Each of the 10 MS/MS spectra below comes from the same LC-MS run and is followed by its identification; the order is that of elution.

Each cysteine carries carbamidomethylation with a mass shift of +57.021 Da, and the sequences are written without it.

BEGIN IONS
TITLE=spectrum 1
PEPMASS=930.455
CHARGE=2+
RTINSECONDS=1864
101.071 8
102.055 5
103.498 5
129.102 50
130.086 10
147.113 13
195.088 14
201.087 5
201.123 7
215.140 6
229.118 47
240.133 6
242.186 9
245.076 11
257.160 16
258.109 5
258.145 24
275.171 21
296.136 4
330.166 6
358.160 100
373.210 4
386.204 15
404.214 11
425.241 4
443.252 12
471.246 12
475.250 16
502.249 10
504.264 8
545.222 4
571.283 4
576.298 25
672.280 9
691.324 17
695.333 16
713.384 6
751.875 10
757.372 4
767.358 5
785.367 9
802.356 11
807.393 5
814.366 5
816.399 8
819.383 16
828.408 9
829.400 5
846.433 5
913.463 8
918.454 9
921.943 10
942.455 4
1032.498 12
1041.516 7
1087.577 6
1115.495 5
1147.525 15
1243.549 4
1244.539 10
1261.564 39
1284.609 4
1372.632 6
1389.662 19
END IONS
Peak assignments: 147.113 [y1], 275.171 [y2], 404.214 [y3], 475.250 [y4], 576.298 [y5], 691.324 [y6], 819.383 [y7], 918.454 [y8], 1032.498 [y9], 1147.525 [y10], 1261.564 [y11], 1389.662 [y12], 695.333 [y12(2+)], 751.875 [y13(2+)], 816.399 [y14(2+)], 229.118 [b2], 358.160 [b3], 471.246 [b4], 713.384 [b6], 828.408 [b7], 942.455 [b8], 1041.516 [b9], 1284.609 [b11], 129.102 [y1-18], 130.086 [y1-17], 257.160 [y2-18], 258.145 [y2-17], 386.204 [y3-18], 802.356 [y7-17], 1243.549 [y11-18], 1244.539 [y11-17], 1372.632 [y12-17], 807.393 [y14-18(2+)], 201.123 [a2], 330.166 [a3], 443.252 [a4], 921.943 [precursor-17(2+)], 201.087 [internal AE], 242.186 [internal IK], 245.076 [internal DE], 258.109 [internal EQ], 101.071 [Q immonium], 102.055 [E immonium]
What it could be:
1) IDEIKNDNVQDTAEQK | secure, 99%
Elemental formula: C76H126N22O32
Cleavages seen: 14 of 15
From protein: Tumor necrosis factor receptor superfamily member 6 (FAS, P25445)
Protein's organism: Homo sapiens
Residues the ladder does not order: I1-D2

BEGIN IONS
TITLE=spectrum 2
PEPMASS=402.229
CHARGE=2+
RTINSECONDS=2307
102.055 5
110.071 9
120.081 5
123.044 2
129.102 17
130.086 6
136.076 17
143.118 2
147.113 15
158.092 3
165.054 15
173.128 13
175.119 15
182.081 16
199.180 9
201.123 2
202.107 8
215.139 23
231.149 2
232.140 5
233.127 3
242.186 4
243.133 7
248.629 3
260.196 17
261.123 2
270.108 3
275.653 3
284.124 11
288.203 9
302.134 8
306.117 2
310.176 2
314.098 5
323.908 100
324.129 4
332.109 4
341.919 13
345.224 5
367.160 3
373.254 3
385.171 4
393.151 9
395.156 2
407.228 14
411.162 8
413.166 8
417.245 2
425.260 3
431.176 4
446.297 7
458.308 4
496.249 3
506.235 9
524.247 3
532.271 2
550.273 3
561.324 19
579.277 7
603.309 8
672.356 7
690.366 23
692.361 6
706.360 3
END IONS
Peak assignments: 147.113 [y1], 260.196 [y2], 446.297 [y4], 561.324 [y5], 690.366 [y6], 243.133 [b2], 129.102 [y1-18], 130.086 [y1-17], 242.186 [y2-18], 672.356 [y6-18], 215.139 [a2], 284.124 [internal DSV-18], 302.134 [internal DSV], 314.098 [internal EDS-18], 332.109 [internal EDS], 431.176 [internal EDSV], 102.055 [E immonium]
What it could be:
1) LEDSVLK | probable, 95%
Elemental formula: C35H62N8O13
Cleavages seen: 5 of 6
From protein: Splicing regulator SDE2 (SDE2, Q6IQ49)
Protein's organism: Homo sapiens
Residues the ladder does not order: S4-V5

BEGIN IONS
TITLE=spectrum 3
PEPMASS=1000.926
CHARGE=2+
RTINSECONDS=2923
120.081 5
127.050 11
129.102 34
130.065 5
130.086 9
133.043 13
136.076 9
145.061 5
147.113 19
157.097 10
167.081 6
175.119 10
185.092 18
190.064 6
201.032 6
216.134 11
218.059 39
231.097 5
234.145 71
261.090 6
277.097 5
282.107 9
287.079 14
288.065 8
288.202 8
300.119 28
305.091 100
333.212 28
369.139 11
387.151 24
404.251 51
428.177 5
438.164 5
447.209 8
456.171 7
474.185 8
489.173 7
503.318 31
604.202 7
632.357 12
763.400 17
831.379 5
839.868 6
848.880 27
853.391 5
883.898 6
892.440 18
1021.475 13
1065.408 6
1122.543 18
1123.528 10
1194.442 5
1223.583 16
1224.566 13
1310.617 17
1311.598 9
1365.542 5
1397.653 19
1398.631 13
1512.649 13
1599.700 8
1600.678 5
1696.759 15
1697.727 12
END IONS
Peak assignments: 147.113 [y1], 234.145 [y2], 333.212 [y3], 404.251 [y4], 503.318 [y5], 632.357 [y6], 763.400 [y7], 892.440 [y8], 1021.475 [y9], 1122.543 [y10], 1223.583 [y11], 1310.617 [y12], 1397.653 [y13], 1512.649 [y14], 1599.700 [y15], 1696.759 [y16], 848.880 [y16(2+)], 218.059 [b2], 305.091 [b3], 489.173 [b5], 604.202 [b6], 129.102 [y1-18], 130.086 [y1-17], 216.134 [y2-18], 839.868 [y16-18(2+)], 883.898 [y17-17(2+)], 287.079 [b3-18], 133.043 [a1], 190.064 [a2], 277.097 [a3], 127.050 [internal GS-18], 145.061 [internal GS], 157.097 [internal SP-28], 167.081 [internal SP-18], 185.092 [internal SP], 231.097 [internal TE], 261.090 [internal EM], 282.107 [internal PSD-18], 300.119 [internal PSD], 387.151 [internal SPSD], 474.185 [internal PSDSS]
What it could be:
1) CGSPSDSSTTEEMEVAVSK | secure, 99%
Elemental formula: C78H129N21O36S2
Cleavages seen: 17 of 18
From protein: RAC-beta serine/threonine-protein kinase (AKT2, P31751)
Protein's organism: Homo sapiens
Residues the ladder does not order: C1-G2

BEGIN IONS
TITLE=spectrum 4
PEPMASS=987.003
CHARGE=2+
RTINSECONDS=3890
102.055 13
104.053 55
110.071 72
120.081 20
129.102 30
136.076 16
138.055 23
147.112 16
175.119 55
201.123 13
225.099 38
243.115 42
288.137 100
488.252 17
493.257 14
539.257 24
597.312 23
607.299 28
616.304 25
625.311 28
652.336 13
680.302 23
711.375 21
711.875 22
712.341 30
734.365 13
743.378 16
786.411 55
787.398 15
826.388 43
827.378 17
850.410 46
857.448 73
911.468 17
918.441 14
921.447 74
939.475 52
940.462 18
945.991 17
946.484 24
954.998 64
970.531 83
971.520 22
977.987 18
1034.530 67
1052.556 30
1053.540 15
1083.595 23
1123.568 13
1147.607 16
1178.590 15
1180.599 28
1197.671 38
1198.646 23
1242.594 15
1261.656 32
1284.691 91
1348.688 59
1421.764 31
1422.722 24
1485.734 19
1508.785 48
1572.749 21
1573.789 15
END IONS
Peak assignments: 175.119 [y1], 680.302 [y6], 850.410 [y8], 921.447 [y9], 1034.530 [y10], 1147.607 [y11], 1261.656 [y12], 1348.688 [y13], 1485.734 [y14], 743.378 [y14(2+)], 288.137 [b3], 488.252 [b5], 625.311 [b6], 712.341 [b7], 826.388 [b8], 939.475 [b9], 1052.556 [b10], 616.304 [y6-64], 786.411 [y8-64], 857.448 [y9-64], 970.531 [y10-64], 1284.691 [y13-64], 711.375 [y14-64(2+)], 734.365 [y14-18(2+)], 1508.785 [y15-64], 607.299 [b6-18], 129.102 [a2], 954.998 [precursor-64(2+)], 977.987 [precursor-18(2+)], 201.123 [internal IS], 225.099 [internal SH], 102.055 [E immonium], 104.053 [M immonium], 110.071 [H immonium], 711.875 [y14-64(2+)+i]
What it could be:
1) GVMISHSNIIAGITGM(ox)AER | secure, 99%
Elemental formula: C82H141N25O27S2
Cleavages seen: 10 of 18
From protein: Fatty acid CoA ligase Acsl3 (ACSL3, O95573)
Protein's organism: Homo sapiens
Residues the ladder does not order: G1-M3, I4-S5, G12-I13, T14-E18

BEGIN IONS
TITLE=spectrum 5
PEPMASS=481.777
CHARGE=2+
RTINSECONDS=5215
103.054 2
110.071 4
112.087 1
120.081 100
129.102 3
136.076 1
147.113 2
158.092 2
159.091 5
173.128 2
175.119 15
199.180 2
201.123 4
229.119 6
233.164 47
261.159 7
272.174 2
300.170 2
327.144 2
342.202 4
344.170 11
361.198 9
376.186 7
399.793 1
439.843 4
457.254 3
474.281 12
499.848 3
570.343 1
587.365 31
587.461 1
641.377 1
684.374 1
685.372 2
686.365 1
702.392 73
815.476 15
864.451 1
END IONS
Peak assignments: 175.119 [y1], 361.198 [y2], 474.281 [y3], 587.365 [y4], 702.392 [y5], 815.476 [y6], 261.159 [b2], 376.186 [b3], 158.092 [y1-17], 344.170 [y2-17], 457.254 [y3-17], 570.343 [y4-17], 685.372 [y5-17], 233.164 [a2], 201.123 [internal LD-28], 229.119 [internal LD], 272.174 [internal LW-28], 300.170 [internal LW], 342.202 [internal LDL], 112.087 [R-17 immonium], 120.081 [F immonium], 159.091 [W immonium]
What it could be:
1) FLDLLWR | secure, 99%
Elemental formula: C48H71N11O10
Cleavages seen: 6 of 6
From protein: Dolichyldiphosphatase 1 (DOLPP1, Q86YN1)
Protein's organism: Homo sapiens
Residues the ladder does not order: none

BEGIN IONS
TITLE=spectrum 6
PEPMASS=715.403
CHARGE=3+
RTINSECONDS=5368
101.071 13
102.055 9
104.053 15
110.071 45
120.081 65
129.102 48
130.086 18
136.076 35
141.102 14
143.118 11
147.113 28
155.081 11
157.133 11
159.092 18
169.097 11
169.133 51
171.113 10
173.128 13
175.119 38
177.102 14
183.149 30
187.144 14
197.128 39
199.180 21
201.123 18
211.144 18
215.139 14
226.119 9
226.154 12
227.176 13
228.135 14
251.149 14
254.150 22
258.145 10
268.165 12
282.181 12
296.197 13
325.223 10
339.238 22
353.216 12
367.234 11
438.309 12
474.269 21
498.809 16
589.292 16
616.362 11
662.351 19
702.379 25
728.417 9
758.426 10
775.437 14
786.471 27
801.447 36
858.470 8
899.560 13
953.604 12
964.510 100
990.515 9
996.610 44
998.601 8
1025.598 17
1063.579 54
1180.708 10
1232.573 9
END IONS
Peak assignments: 147.113 [y1], 616.362 [y5], 786.471 [y7], 899.560 [y8], 996.610 [y9], 498.809 [y9(2+)], 662.351 [b6], 775.437 [b7], 990.515 [b9], 129.102 [y1-18], 130.086 [y1-17], 258.145 [y2-18], 226.119 [b2-18], 858.470 [b8-18], 282.181 [internal PLA], 102.055 [E immonium], 120.081 [F immonium]
What it could be:
1) KDFASILTNASPLAVNLLEK | probable, 90%
Elemental formula: C97H162N24O30
Cleavages seen: 8 of 19
From protein: Mitogen-activated protein kinase 12 (MAPK12, P53778)
Protein's organism: Homo sapiens
Residues the ladder does not order: K1-I6, T8-N9, A10-S11, A14-V15, N16-E19

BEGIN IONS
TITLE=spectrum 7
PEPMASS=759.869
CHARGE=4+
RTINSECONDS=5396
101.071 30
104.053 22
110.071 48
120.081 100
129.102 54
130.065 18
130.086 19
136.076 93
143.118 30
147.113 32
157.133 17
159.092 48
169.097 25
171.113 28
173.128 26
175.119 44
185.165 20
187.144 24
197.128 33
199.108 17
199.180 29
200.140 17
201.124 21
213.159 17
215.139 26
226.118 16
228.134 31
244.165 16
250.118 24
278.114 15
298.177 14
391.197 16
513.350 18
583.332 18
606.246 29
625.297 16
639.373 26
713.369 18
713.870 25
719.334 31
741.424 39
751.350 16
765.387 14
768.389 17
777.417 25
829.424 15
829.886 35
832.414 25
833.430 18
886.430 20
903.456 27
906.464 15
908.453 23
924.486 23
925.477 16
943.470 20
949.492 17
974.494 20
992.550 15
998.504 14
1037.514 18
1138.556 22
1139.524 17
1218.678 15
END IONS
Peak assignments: 175.119 [y1], 583.332 [y5], 777.417 [y7], 908.453 [y8], 1037.514 [y9], 1138.556 [y10], 829.886 [y15(2+)], 886.430 [y16(2+)], 625.297 [y11-17(2+)], 998.504 [y18-18(2+)], 101.071 [Q immonium], 104.053 [M immonium], 110.071 [H immonium], 120.081 [F immonium], 136.076 [Y immonium], 159.092 [W immonium]
What it could be:
1) FFM(ox)PAWNLEIIGTYAQTEMGHGTHLR | probable, 90%
Elemental formula: C138H202N36O38S2
Cleavages seen: 8 of 25
Residues the ladder does not order: F1-I10, G12-Q16, G20-H21, G22-L25

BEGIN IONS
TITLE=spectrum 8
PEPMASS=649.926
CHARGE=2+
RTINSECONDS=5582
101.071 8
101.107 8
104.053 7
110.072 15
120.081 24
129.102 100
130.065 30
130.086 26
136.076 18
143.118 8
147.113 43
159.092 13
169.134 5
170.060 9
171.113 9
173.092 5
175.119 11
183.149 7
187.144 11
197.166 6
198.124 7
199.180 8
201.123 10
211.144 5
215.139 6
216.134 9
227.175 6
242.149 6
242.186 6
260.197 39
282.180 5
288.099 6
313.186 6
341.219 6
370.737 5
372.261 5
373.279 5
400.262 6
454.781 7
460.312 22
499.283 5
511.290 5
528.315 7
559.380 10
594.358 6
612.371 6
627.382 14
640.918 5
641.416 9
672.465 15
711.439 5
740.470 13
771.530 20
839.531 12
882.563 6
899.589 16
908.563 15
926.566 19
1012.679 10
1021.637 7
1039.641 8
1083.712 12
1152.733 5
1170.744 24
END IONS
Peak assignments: 147.113 [y1], 260.197 [y2], 373.279 [y3], 460.312 [y4], 559.380 [y5], 672.465 [y6], 771.530 [y7], 899.589 [y8], 1012.679 [y9], 1083.712 [y10], 1170.744 [y11], 216.134 [b2], 528.315 [b5], 627.382 [b6], 740.470 [b7], 370.737 [b7(2+)], 839.531 [b8], 926.566 [b9], 1039.641 [b10], 1152.733 [b11], 129.102 [y1-18], 130.086 [y1-17], 242.186 [y2-18], 882.563 [y8-17], 198.124 [b2-18], 511.290 [b5-17], 908.563 [b9-18], 454.781 [b9-18(2+)], 1021.637 [b10-18], 101.107 [a1], 640.918 [precursor-18(2+)], 641.416 [precursor-17(2+)], 199.180 [internal IL-28], 201.123 [internal SI], 227.175 [internal IL], 242.149 [internal LQ], 313.186 [internal ALQ], 341.219 [internal LQV], 101.071 [Q immonium]
What it could be:
1) KSALQVLVSILK | secure, 99%
Elemental formula: C60H111N15O16
Cleavages seen: 11 of 11
From protein: Condensin-2 complex subunit D3 (NCAPD3, P42695)
Protein's organism: Homo sapiens
Residues the ladder does not order: none

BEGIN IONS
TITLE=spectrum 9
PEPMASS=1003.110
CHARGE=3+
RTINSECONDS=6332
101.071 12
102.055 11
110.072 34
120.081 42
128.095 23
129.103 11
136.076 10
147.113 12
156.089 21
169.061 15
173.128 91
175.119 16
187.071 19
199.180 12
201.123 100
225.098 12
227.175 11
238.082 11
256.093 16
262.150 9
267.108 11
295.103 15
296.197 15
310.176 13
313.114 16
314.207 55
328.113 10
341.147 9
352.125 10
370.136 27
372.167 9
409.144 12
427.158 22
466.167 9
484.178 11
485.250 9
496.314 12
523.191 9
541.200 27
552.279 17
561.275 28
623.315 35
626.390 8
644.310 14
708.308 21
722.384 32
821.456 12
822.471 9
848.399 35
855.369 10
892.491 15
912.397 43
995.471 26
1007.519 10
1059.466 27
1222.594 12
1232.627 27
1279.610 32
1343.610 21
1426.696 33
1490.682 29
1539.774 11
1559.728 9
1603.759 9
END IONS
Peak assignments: 175.119 [y1], 262.150 [y2], 561.275 [y5], 708.308 [y6], 855.369 [y7], 912.397 [y8], 1059.466 [y9], 1343.610 [y13], 1490.682 [y14], 1603.759 [y15], 187.071 [b2], 644.310 [y6-64], 848.399 [y8-64], 995.471 [y9-64], 1222.594 [y12-64], 1279.610 [y13-64], 1539.774 [y15-64], 169.061 [b2-18], 256.093 [b3-18], 313.114 [b4-18], 370.136 [b5-18], 427.158 [b6-18], 484.178 [b7-18], 541.200 [b8-18], 102.055 [a1], 372.167 [internal FSH], 485.250 [internal IFSH], 101.071 [Q immonium], 110.072 [H immonium], 120.081 [F immonium]
What it could be:
1) EGSGGGGGMDDIFSHIFGGGLFGFM(ox)GNQSR | probable, 90%
Elemental formula: C129H187N37O43S2
Cleavages seen: 11 of 29
From protein: DnaJ homolog subfamily A member 2 (DNAJA2, O60884)
Protein's organism: Homo sapiens
Residues the ladder does not order: E1-G2, S3-H15, G18-L21, G26-Q28

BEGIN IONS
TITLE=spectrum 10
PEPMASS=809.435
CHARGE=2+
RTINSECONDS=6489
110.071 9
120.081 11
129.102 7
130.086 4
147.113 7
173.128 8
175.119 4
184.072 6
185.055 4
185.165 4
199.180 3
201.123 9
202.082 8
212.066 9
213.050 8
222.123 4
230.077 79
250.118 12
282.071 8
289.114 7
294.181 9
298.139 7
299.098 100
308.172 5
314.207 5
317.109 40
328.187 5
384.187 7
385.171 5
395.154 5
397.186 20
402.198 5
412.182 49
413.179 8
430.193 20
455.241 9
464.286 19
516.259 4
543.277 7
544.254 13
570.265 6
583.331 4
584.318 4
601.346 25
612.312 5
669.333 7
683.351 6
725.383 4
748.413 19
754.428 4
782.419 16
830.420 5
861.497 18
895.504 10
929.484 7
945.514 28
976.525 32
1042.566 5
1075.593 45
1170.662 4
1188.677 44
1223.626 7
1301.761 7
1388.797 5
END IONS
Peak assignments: 147.113 [y1], 294.181 [y2], 464.286 [y4], 601.346 [y5], 748.413 [y6], 861.497 [y7], 976.525 [y8], 1075.593 [y9], 1188.677 [y10], 1301.761 [y11], 1388.797 [y12], 230.077 [b2], 317.109 [b3], 430.193 [b4], 543.277 [b5], 129.102 [y1-18], 130.086 [y1-17], 584.318 [y5-17], 1170.662 [y10-18], 212.066 [b2-18], 213.050 [b2-17], 299.098 [b3-18], 412.182 [b4-18], 202.082 [a2], 289.114 [a3], 402.198 [a4], 173.128 [internal SI-28], 201.123 [internal SI], 308.172 [internal HGL], 314.207 [internal SII], 328.187 [internal IVD], 455.241 [internal IFHG], 110.071 [H immonium], 120.081 [F immonium]
What it could be:
1) NDSIIVDIFHGLFK | secure, 99%
Elemental formula: C76H116N18O21
Cleavages seen: 11 of 13
From protein: Ubiquitin carboxyl-terminal hydrolase 15 (USP15, Q9Y4E8)
Protein's organism: Homo sapiens
Residues the ladder does not order: N1-D2, G11-L12

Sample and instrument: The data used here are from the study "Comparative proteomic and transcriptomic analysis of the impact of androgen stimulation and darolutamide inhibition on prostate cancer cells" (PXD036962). The sample material stems from Homo sapiens. Recorded for this sample: strain: VCaP; material: prostate cancer cell line. The peptides come from proteins digested with trypsin. These are HCD spectra acquired on Q Exactive Plus.